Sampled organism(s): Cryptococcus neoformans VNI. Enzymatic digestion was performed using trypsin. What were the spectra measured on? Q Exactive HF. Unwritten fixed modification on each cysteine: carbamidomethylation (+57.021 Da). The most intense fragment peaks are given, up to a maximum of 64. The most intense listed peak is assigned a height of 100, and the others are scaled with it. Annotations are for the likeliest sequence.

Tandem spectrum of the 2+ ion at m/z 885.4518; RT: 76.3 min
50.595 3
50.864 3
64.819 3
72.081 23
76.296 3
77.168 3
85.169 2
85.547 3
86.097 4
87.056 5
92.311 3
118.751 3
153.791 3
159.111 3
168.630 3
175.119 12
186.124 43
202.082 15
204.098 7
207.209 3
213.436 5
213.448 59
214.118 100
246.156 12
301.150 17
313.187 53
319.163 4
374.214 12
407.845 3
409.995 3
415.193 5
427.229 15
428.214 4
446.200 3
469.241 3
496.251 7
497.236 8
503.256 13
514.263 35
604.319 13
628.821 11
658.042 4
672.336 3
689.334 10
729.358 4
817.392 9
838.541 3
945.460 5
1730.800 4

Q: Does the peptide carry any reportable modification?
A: Negative.

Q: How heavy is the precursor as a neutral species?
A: 1768.889 Da = 2 × (m/z − 1.00728).

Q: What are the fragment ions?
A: y1 +R (175.119); y2 +A (246.156); y3 +Q (374.214); y4 +E (503.256); y5 +W (689.334); y7 +GA (817.392); y8 +Q (945.460); y11^2 +PTI (628.821); y12^2 +S (672.336); y13^2 +N (729.358); b2 +NV (214.118); b3 +V (313.187); b4 +N (427.229); b5 +S (514.263); b5-H2O (496.251); b5-NH3 (497.236); a1 (87.056); a2 (186.124); NS internal (202.082); VNS internal (301.150); immonium V (72.081); immonium L/I (86.097)

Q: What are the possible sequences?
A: NVVNSPTIQGAWEQAR, 0.99

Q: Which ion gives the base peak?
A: m/z 214.118 = b2; the first 2 residues (NV), charge 1+.

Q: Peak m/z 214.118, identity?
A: m/z 214.118 represents b2, namely the first 2 residues (NV), charge 1+.

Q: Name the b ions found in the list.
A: b2, b3, b4 and b5.